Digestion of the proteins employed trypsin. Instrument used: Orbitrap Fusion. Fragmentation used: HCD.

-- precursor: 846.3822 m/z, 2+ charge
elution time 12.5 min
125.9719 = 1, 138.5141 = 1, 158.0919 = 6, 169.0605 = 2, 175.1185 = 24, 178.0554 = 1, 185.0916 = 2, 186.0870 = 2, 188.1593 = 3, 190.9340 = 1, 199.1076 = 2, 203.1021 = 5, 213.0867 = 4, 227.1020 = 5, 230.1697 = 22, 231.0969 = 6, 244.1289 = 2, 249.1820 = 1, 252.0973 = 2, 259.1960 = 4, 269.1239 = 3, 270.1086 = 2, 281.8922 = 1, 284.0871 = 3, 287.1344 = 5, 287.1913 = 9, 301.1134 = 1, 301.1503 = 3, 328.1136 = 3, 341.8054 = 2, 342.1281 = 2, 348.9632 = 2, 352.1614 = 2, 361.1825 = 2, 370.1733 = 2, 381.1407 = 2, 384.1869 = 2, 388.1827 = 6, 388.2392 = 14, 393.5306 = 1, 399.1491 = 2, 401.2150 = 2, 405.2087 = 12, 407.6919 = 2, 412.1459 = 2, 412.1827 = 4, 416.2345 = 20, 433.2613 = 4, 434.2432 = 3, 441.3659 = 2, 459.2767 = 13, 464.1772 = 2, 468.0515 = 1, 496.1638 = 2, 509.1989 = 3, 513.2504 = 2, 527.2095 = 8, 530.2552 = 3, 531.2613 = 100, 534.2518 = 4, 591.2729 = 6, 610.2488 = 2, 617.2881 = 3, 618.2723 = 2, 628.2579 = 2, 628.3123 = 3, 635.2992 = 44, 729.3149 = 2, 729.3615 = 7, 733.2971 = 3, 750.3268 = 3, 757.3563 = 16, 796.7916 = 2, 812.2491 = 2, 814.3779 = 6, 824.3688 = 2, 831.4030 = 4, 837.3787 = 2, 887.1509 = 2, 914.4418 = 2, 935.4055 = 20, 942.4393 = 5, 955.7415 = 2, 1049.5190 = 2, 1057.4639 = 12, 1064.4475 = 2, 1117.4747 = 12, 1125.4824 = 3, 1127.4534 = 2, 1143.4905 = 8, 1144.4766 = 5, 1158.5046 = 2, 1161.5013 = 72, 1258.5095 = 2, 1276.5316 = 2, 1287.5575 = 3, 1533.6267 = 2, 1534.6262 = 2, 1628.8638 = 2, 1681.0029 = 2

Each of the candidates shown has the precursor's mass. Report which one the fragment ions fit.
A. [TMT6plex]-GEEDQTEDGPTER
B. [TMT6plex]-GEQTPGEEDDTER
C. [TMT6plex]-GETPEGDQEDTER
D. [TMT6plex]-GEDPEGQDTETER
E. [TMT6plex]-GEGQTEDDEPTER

[TMT6plex]-GEDPEGQDTETER, candidate D. b and y ions that find a matching peak: 6 for A, 6 for B, 6 for C, 19 for D and 8 for E.

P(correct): 99%
Assignments: {"y1-NH3": 158.0919, "y1": 175.1185, "int DP-CO": 185.0916, "int GQ": 186.0870, "int PE-CO": 199.1076, "int TE-CO": 203.1021, "int DP": 213.0867, "int PE": 227.1020, "cleaved tag": 230.1697, "int TE": 231.0969, "a1": 259.1960, "y2-NH3": 287.1344, "b1": 287.1913, "int GQD": 301.1134, "int EDP": 342.1281, "y3-NH3": 388.1827, "a2": 388.2392, "int DPEG": 399.1491, "y3": 405.2087, "int PEGQ": 412.1827, "b2": 416.2345, "b3-H2O": 513.2504, "int PEGQD": 527.2095, "b3": 531.2613, "y4": 534.2518, "y5-H2O": 617.2881, "y5-NH3": 618.2723, "int PEGQDT": 628.2579, "b4": 628.3123, "y5": 635.2992, "a5": 729.3615, "y6-NH3": 733.2971, "y6": 750.3268, "b5": 757.3563, "b6": 814.3779, "precursor-H2O²⁺": 837.3787, "a7": 914.4418, "y8": 935.4055, "b7": 942.4393, "b8": 1057.4639, "y9": 1064.4475, "y10-H2O": 1143.4905, "y10-NH3": 1144.4766, "b9": 1158.5046, "y10": 1161.5013, "y11-H2O": 1258.5095, "y11": 1276.5316, "b10": 1287.5575}